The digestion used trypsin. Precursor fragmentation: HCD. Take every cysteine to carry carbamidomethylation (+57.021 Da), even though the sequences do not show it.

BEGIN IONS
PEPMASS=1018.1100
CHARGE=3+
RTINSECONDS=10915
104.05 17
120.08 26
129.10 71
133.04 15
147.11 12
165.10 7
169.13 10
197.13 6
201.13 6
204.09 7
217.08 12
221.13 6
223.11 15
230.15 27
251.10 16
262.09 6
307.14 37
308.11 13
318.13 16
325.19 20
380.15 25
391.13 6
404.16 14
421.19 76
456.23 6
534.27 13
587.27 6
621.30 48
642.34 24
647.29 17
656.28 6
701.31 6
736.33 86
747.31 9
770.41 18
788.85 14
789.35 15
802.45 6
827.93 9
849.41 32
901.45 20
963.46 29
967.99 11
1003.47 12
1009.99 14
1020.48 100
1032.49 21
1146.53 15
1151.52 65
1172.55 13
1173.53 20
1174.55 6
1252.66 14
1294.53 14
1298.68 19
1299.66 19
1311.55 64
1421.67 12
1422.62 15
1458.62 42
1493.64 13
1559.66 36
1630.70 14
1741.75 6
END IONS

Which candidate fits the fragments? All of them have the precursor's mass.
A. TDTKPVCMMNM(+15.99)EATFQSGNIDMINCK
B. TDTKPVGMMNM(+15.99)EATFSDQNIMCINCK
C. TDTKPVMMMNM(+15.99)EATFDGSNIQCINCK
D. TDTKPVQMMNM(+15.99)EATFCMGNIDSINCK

D = TDTKPVQMMNM(+15.99)EATFCMGNIDSINCK.

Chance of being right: 0.99
Fragment ions: 104.05 imm. M, 120.08 imm. F, 129.10 y1-H2O, 133.04 imm. C(cam), 147.11 y1, 169.13 int PV-CO, 197.13 int PV, 201.13 int SI, 217.08 b2, 230.15 int TK, 262.09 int NM(+15.99), 307.14 y2, 308.11 int FC, 318.13 b3, 325.19 int PVQ, 391.13 int NM(+15.99)E, 404.16 y3-NH3, 421.19 y3, 456.23 int PVQM, 534.27 y4, 621.30 y5, 642.34 b6, 647.29 b11^2+, 656.28 y11^2+, 701.31 int PVQMMN, 736.33 y6, 747.31 b13^2+, 770.41 b7, 788.85 b14-H2O^2+, 789.35 b14-NH3^2+, 849.41 y7, 901.45 b8, 963.46 y8, 1003.47 y9-NH3, 1020.48 y9, 1032.49 b9, 1146.53 b10, 1151.52 y10, 1294.53 y11-NH3, 1311.55 y11, 1422.62 b12, 1458.62 y12, 1493.64 b13, 1559.66 y13, 1630.70 y14, 1741.75 b15